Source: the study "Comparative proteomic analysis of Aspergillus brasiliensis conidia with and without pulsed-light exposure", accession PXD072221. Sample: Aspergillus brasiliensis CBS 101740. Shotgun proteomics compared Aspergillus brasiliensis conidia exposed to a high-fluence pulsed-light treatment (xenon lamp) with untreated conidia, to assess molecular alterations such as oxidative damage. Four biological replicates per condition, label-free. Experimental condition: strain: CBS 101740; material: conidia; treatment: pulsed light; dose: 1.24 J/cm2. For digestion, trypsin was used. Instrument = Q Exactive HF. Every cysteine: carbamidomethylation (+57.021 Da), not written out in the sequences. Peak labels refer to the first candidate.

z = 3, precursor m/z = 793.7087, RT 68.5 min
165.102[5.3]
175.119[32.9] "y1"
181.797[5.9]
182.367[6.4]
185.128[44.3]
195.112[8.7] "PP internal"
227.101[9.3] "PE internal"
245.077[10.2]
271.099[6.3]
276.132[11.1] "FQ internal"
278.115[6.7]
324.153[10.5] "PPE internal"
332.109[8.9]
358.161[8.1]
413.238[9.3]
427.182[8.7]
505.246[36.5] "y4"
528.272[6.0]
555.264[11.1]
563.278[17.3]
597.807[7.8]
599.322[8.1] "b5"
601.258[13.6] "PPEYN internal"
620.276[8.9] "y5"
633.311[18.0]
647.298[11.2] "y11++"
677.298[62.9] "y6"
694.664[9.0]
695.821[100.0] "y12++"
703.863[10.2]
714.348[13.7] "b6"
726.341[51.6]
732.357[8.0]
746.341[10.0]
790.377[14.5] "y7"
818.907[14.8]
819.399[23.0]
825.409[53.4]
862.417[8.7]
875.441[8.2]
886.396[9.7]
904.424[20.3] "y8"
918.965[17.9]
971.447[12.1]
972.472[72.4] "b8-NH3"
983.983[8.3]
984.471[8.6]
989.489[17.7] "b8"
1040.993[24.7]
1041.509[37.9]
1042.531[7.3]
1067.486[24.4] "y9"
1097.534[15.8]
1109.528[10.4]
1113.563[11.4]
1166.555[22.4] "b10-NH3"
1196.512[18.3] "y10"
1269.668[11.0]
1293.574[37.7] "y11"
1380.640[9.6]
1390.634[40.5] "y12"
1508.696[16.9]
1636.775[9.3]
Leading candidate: WKNAVDFQPPEYNIGDWSGR (prob. 0.99)
PTMs: none
Molecular formula: C109H151N29O32
Calculated monoisotopic mass: 2378.1080 Da
Cleavages seen: 12 of 19
Source protein: Transketolase (ASPBRDRAFT_194499, A0A1L9UPI5)
Protein's organism: Aspergillus brasiliensis
Probable second peptide in the scan: ALIDESIKQDVGHFVYSSVDR, charge 3, m/z 793.40; its peaks: 185.128 (b2), 413.238 (b4), 563.278 (y5), 726.341 (y6), 825.409 (y7), 1109.528 (y9), 1269.668 (b12), 1380.640 (y12)